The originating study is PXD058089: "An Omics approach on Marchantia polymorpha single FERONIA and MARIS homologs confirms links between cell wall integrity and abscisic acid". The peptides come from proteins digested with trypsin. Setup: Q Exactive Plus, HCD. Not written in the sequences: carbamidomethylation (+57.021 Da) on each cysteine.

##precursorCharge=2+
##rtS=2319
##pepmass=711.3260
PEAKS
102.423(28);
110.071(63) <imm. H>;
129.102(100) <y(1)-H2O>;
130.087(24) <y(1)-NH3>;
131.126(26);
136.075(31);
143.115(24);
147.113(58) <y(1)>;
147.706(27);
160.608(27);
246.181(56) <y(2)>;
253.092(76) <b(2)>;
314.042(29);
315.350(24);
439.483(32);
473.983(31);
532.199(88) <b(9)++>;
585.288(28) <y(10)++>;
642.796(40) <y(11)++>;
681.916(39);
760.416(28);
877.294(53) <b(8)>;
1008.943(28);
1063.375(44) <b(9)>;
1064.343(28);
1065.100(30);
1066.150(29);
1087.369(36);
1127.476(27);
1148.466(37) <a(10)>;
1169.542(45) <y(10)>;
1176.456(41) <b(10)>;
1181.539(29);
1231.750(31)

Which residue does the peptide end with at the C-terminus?
That is lysine (K).

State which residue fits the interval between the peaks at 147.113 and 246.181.
Peak-to-peak difference 99.068; matches valine (V), residue mass 99.068.

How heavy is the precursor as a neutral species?
1420.637 Da, i.e. (m/z − 1.00728) × 2.

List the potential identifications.
#1 HDAHGDDEWIVK 0.98